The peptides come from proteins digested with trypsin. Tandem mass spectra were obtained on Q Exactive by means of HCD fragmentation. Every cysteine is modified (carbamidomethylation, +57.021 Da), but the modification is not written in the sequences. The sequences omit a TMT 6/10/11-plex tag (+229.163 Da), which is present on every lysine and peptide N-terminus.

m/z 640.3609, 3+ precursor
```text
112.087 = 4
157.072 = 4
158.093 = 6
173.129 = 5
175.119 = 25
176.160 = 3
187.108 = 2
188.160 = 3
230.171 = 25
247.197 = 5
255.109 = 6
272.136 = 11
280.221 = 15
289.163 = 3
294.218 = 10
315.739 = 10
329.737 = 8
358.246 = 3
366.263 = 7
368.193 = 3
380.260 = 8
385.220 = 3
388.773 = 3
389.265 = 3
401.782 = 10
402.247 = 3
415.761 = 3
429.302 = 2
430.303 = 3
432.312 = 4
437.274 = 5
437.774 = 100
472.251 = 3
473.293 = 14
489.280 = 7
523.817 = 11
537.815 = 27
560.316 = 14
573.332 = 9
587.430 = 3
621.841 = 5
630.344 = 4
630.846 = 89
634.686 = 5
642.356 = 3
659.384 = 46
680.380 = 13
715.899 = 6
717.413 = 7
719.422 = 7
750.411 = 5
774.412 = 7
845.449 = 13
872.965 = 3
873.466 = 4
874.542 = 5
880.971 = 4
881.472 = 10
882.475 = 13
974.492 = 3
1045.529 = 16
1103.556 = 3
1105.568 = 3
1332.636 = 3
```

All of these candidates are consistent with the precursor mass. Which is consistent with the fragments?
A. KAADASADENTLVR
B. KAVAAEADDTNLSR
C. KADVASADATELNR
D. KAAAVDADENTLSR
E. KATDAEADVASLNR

Select E (KATDAEADVASLNR).

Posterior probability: 99%
Assignments:
112.087  Imm-R-NH3
158.093  y1-NH3
175.119  y1
230.171  tag ion
272.136  y2-NH3
289.163  y2
294.218  b1^2+
329.737  b2^2+
380.260  b3^2+
385.220  y3-NH3
402.247  y3
437.774  b4^2+
472.251  y4-NH3
473.293  b5^2+
489.280  y4
537.815  b6^2+
560.316  y5
573.332  b7^2+
587.430  b1
621.841  b8-H2O^2+
630.846  b8^2+
634.686  prec-NH3^3+
642.356  y6-NH3
659.384  y6
680.380  b9^2+
715.899  b10^2+
750.411  b11-H2O^2+
774.412  y7
845.449  y8
874.542  b4
974.492  y9
1045.529  y10
1332.636  y13